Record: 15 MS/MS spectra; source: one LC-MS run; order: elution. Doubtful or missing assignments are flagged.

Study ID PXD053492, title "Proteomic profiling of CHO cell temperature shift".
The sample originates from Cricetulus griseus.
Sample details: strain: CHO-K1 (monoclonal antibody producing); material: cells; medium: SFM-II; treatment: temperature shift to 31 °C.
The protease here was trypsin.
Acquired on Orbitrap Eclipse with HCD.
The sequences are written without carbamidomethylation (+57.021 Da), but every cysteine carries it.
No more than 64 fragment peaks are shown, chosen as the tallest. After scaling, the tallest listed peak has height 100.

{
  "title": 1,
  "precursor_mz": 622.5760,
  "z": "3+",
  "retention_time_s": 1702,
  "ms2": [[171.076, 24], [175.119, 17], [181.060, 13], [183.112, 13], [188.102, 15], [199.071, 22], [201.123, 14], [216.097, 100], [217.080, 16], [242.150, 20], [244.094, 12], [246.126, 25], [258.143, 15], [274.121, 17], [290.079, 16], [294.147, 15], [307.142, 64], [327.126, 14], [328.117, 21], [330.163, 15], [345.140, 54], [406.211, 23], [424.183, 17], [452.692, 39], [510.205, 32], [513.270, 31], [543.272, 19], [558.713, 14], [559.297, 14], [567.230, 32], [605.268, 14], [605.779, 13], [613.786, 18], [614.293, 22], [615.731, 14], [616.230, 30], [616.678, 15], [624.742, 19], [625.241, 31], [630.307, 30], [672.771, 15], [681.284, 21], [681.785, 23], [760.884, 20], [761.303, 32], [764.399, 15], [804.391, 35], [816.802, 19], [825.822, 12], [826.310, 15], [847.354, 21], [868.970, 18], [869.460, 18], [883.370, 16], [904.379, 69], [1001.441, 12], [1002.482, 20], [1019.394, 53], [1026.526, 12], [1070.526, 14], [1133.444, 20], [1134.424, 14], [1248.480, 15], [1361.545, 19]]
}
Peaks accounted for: a2 (188.102); b2-NH3 (199.071); b2 (216.097); int NE (244.094); int CL-CO (246.126); int CL (274.121); int EC (290.079); y2 (307.142); b3-H2O (327.126); b3-NH3 (328.117); b3 (345.140); y3 (406.211); y7++ (424.183); y8++ (452.692); y9++ (510.205); y4 (543.272); y10-NH3++ (558.713); y10++ (567.230); y11-H2O++ (615.731); y11-NH3++ (616.230); y11++ (624.742); y5 (630.307); y12-NH3++ (672.771); y12++ (681.284); y12++ 13C (681.785); y13++ (761.303); y14-H2O++ (816.802); y14++ (825.822); y7 (847.354); y8 (904.379); y9 (1019.394); y10 (1133.444); y11 (1248.480); y12 (1361.545)
Sequence: TNECLDNN(+0.98)GGCSHVCK, 99%
Calculated monoisotopic mass: 1864.7138 Da; Error: -4.1 ppm; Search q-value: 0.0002

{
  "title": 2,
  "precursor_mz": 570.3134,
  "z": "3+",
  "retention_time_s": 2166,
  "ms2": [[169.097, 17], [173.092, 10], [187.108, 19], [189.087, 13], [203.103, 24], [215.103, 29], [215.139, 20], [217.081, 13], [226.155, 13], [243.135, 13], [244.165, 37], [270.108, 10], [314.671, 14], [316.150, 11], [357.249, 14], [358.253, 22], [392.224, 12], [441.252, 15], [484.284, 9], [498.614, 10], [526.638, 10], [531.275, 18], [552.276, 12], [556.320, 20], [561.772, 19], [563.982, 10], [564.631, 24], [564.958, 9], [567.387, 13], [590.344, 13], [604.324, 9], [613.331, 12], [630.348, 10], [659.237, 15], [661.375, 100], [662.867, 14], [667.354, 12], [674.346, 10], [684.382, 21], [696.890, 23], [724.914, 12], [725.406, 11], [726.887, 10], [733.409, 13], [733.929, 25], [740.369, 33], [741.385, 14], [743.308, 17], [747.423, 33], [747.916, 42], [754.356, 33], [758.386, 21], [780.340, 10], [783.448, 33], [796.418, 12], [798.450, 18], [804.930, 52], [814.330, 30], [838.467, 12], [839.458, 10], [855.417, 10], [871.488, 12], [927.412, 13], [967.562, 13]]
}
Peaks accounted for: a2 (187.108); b2 (215.103); b3 (316.150); y8++ (484.284); y13+++ (498.614); p-H2O+++ (563.982); y11++ (661.375); y12++ (696.890); b7 (741.385); y13++ (747.423); y14-NH3++ (796.418); y14++ (804.930); y8 (967.562)
Sequence: VDTAPEKPREEPVLK isolated at M+1, 80%

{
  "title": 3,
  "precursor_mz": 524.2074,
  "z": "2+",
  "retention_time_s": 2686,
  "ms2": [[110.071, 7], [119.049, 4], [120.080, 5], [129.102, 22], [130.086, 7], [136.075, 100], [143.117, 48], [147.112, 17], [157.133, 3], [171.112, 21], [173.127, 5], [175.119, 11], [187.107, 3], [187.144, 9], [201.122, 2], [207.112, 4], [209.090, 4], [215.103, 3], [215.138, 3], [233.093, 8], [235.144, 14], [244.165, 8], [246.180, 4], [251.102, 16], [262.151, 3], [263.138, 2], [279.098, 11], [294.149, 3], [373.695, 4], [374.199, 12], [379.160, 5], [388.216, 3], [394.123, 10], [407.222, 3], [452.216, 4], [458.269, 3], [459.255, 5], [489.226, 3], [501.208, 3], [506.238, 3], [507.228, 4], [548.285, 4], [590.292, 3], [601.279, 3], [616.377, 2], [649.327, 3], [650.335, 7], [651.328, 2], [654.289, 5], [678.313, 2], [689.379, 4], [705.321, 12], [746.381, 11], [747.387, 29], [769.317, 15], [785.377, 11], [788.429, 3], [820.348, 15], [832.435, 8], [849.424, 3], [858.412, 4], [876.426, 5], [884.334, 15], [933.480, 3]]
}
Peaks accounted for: y1-H2O (129.102); y1-NH3 (130.086); imm(Y) (136.075); y1 (147.112); a2 (251.102); b2 (279.098); y2 (294.149); y4-CH4SO (388.216); b3 (394.123); y4 (452.216); y5-CH4SO (459.255); y5-NH3 (506.238); y6-CH4SO (590.292); y6 (654.289); y7-CH4SO (705.321); y7 (769.317); y8-CH4SO (820.348); y8 (884.334)
Sequence: YDDMASAM(+15.99)K, 99%
Calculated monoisotopic mass: 1046.4049 Da; Error: -4.4 ppm; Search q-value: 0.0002

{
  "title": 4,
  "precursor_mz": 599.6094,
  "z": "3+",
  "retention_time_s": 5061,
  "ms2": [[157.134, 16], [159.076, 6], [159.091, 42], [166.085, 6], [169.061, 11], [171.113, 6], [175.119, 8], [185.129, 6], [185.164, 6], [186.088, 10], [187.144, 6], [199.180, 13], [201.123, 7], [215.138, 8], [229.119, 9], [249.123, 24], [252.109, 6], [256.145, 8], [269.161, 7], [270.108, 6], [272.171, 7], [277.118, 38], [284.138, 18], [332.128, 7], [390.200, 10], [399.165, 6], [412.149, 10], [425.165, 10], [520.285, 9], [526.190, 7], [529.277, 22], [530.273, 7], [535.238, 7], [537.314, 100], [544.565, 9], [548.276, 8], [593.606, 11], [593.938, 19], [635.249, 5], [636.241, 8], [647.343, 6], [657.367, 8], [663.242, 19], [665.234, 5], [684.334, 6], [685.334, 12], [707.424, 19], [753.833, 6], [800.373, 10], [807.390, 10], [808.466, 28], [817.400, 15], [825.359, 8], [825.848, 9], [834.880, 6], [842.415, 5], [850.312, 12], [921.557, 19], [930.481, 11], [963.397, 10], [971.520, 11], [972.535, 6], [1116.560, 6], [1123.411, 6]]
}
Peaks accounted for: imm(W) (159.091); b2-NH3 (169.061); b2 (186.088); y2-NH3 (229.119); b6-H2O++ (332.128); b4-H2O (412.149); b7-H2O++ (425.165); b5-H2O (526.190); y4 (529.277); p-H2O+++ (593.606); p-NH3+++ (593.938); y5 (657.367); b6-H2O (663.242); y10++ (684.334); y6-NH3 (800.373); y6 (817.400); y13++ (834.880); b7-NH3 (850.312); y7 (930.481); b8-NH3 (963.397); y8 (1116.560)
Sequence: QGEDNHWICKPWNL, 99%
Calculated monoisotopic mass: 1795.8100 Da; Error: -2.0 ppm; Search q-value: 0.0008; Peptide ends: one end was not made by the enzyme

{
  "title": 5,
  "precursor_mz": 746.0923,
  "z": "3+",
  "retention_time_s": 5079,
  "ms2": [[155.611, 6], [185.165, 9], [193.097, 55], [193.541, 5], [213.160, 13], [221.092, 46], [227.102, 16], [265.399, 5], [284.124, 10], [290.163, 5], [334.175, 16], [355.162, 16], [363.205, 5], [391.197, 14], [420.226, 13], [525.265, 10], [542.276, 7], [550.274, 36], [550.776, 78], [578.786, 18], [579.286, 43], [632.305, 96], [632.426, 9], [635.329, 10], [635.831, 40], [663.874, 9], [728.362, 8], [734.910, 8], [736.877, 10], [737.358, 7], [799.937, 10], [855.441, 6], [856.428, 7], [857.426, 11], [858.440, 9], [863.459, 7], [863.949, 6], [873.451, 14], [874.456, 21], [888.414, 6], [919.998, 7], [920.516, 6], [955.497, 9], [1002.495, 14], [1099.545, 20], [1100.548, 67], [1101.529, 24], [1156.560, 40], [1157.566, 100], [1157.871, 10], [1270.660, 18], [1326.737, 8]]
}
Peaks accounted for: a2 (185.165); b2 (213.160); y12++ (663.874); y14++ (734.910); y16++ (863.459); y17++ (919.998); y12 (1326.737)
Sequence: VLLALQEAAPEVVRPTSVQSK isolated at M+1, 75%

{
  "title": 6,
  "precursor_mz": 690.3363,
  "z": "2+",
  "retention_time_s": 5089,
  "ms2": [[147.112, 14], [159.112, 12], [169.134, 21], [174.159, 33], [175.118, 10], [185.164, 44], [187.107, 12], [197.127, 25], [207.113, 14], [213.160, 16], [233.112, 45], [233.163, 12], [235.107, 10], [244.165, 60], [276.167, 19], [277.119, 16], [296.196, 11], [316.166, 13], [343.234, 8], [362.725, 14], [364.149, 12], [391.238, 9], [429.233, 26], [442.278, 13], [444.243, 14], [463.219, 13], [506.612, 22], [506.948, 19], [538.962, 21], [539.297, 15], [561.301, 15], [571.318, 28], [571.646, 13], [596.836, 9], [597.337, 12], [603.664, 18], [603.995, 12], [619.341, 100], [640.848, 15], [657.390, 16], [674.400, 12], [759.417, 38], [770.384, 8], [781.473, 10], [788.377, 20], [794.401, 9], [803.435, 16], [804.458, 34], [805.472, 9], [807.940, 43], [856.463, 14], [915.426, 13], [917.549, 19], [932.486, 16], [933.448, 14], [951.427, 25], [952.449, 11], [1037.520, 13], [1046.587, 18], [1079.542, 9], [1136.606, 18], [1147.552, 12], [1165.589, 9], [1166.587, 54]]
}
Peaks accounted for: a2 (159.112); b2 (187.107); y2 (233.112); y4 (429.233); b8 (788.377); b9 (951.427); b11 (1147.552)
Sequence: VSDGISTQYPVVD, 50%

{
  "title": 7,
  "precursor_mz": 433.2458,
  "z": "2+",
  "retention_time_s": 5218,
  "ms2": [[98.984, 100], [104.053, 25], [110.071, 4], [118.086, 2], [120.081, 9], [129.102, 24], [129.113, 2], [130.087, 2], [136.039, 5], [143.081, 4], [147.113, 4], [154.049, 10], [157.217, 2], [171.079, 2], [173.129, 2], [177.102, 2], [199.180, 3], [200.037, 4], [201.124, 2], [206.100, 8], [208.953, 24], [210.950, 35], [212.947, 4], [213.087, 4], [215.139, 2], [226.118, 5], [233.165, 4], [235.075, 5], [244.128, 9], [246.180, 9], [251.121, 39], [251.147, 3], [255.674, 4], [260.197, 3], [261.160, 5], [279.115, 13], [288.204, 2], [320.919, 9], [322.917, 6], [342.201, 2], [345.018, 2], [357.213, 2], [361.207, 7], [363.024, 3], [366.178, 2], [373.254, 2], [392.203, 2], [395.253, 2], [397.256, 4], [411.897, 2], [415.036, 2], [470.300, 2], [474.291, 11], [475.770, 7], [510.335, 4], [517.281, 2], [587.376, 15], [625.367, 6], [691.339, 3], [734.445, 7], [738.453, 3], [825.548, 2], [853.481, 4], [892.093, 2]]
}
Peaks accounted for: imm(M) (104.053); y1 (118.086); imm(F) (120.081); y2 (246.180); a2 (251.121); b2 (279.115); int ILD (342.201); int LDK (357.213); y3 (361.207); b3 (392.203); int ILDK (470.300); y4 (474.291); y5 (587.376); y6 (734.445)
Sequence: MFILDKV, 99%
Calculated monoisotopic mass: 864.4779 Da; Error: -1.0 ppm; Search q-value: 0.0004; Peptide ends: one end was not made by the enzyme

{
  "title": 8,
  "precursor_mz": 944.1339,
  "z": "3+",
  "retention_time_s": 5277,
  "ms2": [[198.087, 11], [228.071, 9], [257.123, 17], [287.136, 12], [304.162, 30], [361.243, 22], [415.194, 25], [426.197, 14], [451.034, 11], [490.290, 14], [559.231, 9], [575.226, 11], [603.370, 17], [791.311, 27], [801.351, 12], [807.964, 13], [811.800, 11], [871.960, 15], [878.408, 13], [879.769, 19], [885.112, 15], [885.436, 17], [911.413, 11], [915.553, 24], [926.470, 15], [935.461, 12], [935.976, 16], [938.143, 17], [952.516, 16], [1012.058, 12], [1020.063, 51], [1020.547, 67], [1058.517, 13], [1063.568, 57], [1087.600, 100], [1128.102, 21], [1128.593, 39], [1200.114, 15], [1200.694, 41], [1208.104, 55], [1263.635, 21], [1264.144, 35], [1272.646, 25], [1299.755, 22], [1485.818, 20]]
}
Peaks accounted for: int QQ (257.123); b3 (287.136); y3 (361.243); b4 (415.194); int PAQE (426.197); y4 (490.290); b5 (575.226); y5 (603.370); b7 (791.311); y8 (915.553); p-NH3+++ (938.143); y19++ (1020.063); y20++ (1063.568); y10 (1087.600); y21++ (1128.102); y11 (1200.694); y22++ (1208.104); y23-NH3++ (1263.635); y23-NH3++ 13C (1264.144); y12 (1299.755); y14 (1485.818)
Sequence: ASQQCESPAQEKGEVLGDALQLETLK isolated at M+1, 99%
Calculated monoisotopic mass: 2828.3862 Da; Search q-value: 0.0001

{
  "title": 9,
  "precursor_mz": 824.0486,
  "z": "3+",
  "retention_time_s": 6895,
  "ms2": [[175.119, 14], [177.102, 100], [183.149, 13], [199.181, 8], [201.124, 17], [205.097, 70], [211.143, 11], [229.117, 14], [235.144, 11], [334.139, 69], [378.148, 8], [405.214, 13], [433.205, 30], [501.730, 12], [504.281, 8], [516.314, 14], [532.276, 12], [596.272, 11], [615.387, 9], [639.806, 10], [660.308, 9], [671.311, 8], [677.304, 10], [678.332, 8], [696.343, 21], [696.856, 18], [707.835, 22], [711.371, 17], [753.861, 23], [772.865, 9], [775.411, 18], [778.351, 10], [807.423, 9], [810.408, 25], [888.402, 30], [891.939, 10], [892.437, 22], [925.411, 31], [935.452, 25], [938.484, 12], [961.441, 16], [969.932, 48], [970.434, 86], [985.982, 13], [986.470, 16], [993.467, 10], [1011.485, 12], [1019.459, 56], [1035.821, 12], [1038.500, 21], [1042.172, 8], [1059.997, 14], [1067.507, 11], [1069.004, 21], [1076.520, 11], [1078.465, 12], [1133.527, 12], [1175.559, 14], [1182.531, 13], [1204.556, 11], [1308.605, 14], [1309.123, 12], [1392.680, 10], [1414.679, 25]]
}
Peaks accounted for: a2 (177.102); int PI-CO (183.149); int EV-CO (201.124); b2 (205.097); int PI (211.143); int EV (229.117); b3 (334.139); a4 (405.214); b4 (433.205); a5 (504.281); y4 (516.314); b5 (532.276); y5 (615.387); y10-NH3++ (639.806); y11++ (696.856); y6 (775.411); y14++ (888.402); y7 (938.484); y15++ (969.932); y15++ 13C (970.434); y16++ (1019.459); y17-H2O++ (1059.997); y8 (1067.507); y17++ (1069.004); b9 (1078.465); y18++ (1133.527); y9 (1182.531); y11 (1392.680)
Sequence: GFEVVYMTEPIDEYCVQQLK, carrying a sodium ion in place of a proton (+21.982 Da) at an undetermined site, 90%

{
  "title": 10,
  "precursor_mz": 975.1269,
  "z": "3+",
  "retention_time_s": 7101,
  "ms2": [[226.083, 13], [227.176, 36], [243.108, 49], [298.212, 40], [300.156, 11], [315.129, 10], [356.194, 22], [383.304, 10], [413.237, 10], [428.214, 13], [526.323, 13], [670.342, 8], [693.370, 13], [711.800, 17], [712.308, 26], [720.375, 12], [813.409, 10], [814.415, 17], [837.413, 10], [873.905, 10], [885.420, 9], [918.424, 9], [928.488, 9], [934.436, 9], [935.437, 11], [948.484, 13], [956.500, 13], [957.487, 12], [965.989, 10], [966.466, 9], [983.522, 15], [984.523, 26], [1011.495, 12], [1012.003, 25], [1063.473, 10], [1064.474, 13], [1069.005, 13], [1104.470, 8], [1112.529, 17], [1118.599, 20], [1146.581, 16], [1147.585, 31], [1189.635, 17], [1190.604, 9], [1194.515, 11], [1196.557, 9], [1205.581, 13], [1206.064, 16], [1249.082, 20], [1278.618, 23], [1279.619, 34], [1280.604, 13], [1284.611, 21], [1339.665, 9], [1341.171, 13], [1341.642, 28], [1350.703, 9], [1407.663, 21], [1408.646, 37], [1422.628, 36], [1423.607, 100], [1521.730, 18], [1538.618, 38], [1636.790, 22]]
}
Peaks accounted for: b2-NH3 (226.083); b2 (243.108); b3 (356.194); y13++ (693.370); y6 (720.375); y8 (948.484); y19++ (1011.495); y19++ 13C (1012.003); y20++ (1069.005); y21++ (1112.529); y10 (1118.599); y11 (1189.635); y22-H2O++ (1196.557); y22++ (1205.581); y23++ (1249.082); y24++ (1284.611); y25++ (1341.171); b14 (1538.618)
Sequence: NQLASWSDPTEETGPVAGILDTETLEK, carrying a sodium ion in place of a proton (+21.982 Da) at an undetermined site, 40%

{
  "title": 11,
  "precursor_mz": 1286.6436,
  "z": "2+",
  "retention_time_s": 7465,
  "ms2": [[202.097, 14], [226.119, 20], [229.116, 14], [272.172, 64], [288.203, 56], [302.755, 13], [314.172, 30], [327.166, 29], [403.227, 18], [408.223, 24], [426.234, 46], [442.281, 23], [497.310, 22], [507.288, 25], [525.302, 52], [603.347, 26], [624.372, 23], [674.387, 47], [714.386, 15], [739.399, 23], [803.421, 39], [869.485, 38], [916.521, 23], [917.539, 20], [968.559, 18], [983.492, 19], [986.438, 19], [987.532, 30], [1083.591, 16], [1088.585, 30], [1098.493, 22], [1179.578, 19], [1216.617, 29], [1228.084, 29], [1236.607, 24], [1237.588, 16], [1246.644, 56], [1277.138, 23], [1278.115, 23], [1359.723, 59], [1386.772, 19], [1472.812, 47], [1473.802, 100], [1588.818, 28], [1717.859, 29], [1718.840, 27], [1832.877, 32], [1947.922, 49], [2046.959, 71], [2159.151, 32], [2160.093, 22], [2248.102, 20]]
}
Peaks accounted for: int PQ (226.119); int LD (229.116); y2 (288.203); int VVD (314.172); int PQT (327.166); y3 (403.227); b4-H2O (408.223); b4 (426.234); a5 (497.310); b5-H2O (507.288); b5 (525.302); y5 (603.347); b6 (624.372); y6 (674.387); b7 (739.399); y7 (803.421); y8 (916.521); y9 (987.532); y10 (1088.585); b10 (1098.493); y22-NH3++ (1179.578); y23-NH3++ (1228.084); y23++ (1236.607); p-H2O++ (1277.138); y13 (1386.772); y14 (1473.802); y15 (1588.818); y16 (1717.859); y17 (1832.877); y18 (1947.922); y19 (2046.959)
Sequence: VPQTVVDDEDSGLQTALEASLDLR isolated at M+1, 99%
Calculated monoisotopic mass: 2570.2712 Da; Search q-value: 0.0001

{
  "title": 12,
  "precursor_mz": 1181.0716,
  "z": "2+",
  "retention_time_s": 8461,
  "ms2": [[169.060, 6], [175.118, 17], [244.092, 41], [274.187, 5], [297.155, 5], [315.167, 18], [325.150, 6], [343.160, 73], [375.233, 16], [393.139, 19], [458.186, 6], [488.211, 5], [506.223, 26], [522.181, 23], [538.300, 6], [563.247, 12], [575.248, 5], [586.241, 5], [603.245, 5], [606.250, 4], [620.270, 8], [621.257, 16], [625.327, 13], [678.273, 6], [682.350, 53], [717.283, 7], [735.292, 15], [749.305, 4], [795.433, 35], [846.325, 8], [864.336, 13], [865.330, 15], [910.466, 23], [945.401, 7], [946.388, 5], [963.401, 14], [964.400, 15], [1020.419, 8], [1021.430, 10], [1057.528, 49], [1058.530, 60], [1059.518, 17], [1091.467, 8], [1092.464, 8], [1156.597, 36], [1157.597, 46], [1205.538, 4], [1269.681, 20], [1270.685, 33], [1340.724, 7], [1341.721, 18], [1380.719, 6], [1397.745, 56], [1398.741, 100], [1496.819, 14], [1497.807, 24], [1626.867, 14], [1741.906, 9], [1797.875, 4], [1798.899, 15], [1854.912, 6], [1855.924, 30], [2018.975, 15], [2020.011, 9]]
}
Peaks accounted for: y1 (175.118); y2 (274.187); y3 (375.233); int YGGD (393.139); y4 (538.300); b7-H2O (603.245); b7 (621.257); y5 (625.327); y6 (682.350); y7 (795.433); b9 (865.330); y8 (910.466); b10-H2O (946.388); b10 (964.400); b11 (1021.430); y9 (1057.528); y9 13C (1058.530); b12 (1092.464); y10 (1156.597); y10 13C (1157.597); b13 (1205.538); y11 (1269.681); y12 (1340.724); y13-NH3 (1380.719); y13 (1397.745); y14 (1496.819); y17 (1797.875); y18 (1854.912)
Sequence: (+43.01)-SGGVYGGDEVGALVFDIGSYTVR, 50%

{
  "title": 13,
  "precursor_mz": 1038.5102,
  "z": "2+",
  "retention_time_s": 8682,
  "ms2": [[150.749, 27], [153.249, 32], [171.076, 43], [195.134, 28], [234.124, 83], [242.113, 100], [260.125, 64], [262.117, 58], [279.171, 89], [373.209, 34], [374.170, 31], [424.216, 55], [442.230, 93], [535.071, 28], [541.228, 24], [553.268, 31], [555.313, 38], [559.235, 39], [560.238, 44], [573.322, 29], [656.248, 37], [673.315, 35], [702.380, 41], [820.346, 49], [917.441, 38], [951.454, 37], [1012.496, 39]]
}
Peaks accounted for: b2-H2O (171.076); int NF-CO (234.124); b3-H2O (242.113); b3 (260.125); int NF (262.117); y2 (279.171); b4 (373.209); b5-H2O (442.230); int LFYE (553.268); b6-H2O (555.313); b6 (573.322); b7-H2O (702.380); y8 (951.454); b9 (1012.496)
Sequence: STAISLFYELSENDLNFI, 90%
Calculated monoisotopic mass: 2075.0099 Da; Error: -2.0 ppm; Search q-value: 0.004; Peptide ends: one end was not made by the enzyme

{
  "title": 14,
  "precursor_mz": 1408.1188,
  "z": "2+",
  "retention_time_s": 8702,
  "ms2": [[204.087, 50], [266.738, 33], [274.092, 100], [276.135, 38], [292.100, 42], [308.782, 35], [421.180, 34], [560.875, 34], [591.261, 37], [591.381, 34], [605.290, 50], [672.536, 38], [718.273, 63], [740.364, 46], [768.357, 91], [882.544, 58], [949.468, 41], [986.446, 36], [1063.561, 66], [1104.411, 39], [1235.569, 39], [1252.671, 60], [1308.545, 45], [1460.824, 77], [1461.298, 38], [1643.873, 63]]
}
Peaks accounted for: y2 (276.135); y4 (591.261); b5 (605.290); int PFDQDD (718.273); a6 (740.364); b6 (768.357); b9 (1063.561)
Sequence: SFIQEYPVVSIEDPFDQDDWEAW, 60%

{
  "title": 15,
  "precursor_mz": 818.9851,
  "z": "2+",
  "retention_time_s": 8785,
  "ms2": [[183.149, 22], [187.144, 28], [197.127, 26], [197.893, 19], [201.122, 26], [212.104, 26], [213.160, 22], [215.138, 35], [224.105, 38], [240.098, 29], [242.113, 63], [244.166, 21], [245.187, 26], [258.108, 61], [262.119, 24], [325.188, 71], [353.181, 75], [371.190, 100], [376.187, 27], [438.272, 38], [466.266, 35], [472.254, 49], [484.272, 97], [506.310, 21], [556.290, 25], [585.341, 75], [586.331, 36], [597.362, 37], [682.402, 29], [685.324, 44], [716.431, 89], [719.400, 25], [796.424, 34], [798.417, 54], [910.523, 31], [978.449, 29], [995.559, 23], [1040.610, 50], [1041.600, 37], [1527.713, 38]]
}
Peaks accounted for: b2-H2O (240.098); y2 (245.187); b2 (258.108); int PQV (325.188); b3-H2O (353.181); b3 (371.190); int IPQV (438.272); b4-H2O (466.266); int PLFN (472.254); b4 (484.272); int PLFNI (585.341); b5 (597.362); y6 (716.431); y9 (1040.610)
Sequence: EQLIIPQVPLFNIL, 90%
Calculated monoisotopic mass: 1635.9600 Da; Error: -2.6 ppm; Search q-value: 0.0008; Peptide ends: one end was not made by the enzyme